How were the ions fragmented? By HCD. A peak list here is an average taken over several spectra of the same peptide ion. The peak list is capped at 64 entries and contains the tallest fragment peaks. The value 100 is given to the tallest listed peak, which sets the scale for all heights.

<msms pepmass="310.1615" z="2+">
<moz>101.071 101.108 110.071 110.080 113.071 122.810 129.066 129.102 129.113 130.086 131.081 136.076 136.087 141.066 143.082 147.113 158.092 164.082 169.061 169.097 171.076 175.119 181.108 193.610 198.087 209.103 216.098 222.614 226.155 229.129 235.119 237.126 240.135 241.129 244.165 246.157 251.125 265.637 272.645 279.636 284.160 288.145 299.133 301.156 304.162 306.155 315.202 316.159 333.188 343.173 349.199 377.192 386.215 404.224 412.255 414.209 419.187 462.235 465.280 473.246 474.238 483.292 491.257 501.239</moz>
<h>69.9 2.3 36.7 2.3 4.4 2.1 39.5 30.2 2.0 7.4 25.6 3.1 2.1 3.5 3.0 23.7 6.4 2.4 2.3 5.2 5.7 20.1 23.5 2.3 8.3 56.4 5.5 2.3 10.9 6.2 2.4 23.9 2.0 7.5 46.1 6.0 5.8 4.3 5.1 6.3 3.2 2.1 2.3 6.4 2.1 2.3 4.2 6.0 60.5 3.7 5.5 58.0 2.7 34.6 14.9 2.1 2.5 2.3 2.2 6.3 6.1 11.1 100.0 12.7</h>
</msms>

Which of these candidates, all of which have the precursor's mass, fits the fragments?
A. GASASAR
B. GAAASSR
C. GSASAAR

(A)
Matched b and y fragment ions: 7 for A, 3 for B and 4 for C.

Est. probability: 99%
Marked peaks: {"y5": 491.257, "a2": 101.071, "y3": 333.188, "b2": 129.066, "y4": 404.224, "y5-H2O^2": 237.126, "y1": 175.119, "b3-H2O": 198.087, "y1-NH3": 158.092, "precursor-H2O^2": 301.156, "y5-H2O": 473.246, "y2-NH3": 229.129, "y3-NH3": 316.159, "y2": 246.157, "b3": 216.098, "y6-H2O^2": 272.645, "y4-H2O": 386.215, "y4-H2O^2": 193.610, "imm. R": 129.113}